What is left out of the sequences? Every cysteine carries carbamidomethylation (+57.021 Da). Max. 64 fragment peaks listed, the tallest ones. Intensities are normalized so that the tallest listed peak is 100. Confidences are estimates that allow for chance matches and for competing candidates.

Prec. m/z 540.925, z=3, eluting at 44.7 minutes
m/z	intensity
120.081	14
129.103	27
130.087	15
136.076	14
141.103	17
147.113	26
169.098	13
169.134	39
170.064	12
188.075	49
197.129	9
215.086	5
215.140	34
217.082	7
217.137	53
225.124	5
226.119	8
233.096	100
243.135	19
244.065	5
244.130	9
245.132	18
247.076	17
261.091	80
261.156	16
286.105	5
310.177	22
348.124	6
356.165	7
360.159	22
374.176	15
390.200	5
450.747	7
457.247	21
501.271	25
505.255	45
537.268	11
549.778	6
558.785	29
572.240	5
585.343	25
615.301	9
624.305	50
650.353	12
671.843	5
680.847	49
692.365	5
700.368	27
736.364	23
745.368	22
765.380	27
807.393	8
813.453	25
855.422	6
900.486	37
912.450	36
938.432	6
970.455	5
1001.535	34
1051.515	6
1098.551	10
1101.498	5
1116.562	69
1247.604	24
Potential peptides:
1. MELMDTSLDKFYK	firm
Mods: none | Elemental formula: C72H113N15O23S2 | Intensity explained: 74% | Cleavages seen: 12 of 12 | Protein: Dual specificity mitogen-activated protein kinase kinase 6 (MAP2K6, P52564)
Peaks accounted for: 147.113 is y1, 310.177 is y2, 457.247 is y3, 585.343 is y4, 700.368 is y5, 813.453 is y6, 900.486 is y7, 450.747 is y7^2, 1001.535 is y8, 501.271 is y8^2, 1116.562 is y9, 558.785 is y9^2, 1247.604 is y10, 624.305 is y10^2, 680.847 is y11^2, 745.368 is y12^2, 261.091 is b2, 374.176 is b3, 129.103 is y1-H2O, 130.087 is y1-NH3, 1098.551 is y9-H2O, 549.778 is y9-H2O^2, 615.301 is y10-H2O^2, 671.843 is y11-H2O^2, 736.364 is y12-H2O^2, 356.165 is b3-H2O, 233.096 is a2, 215.140 is int. EL-CO, 217.082 is int. DT, 217.137 is int. LM-CO, 225.124 is int. EL-H2O, 243.135 is int. EL, 244.130 is int. DK, 245.132 is int. LM, 247.076 is int. MD, 348.124 is int. MDT, 360.159 is int. LMD, 120.081 is imm(F), 136.076 is imm(Y)

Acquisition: Origin (species): Homo sapiens. Ions fragmented via HCD.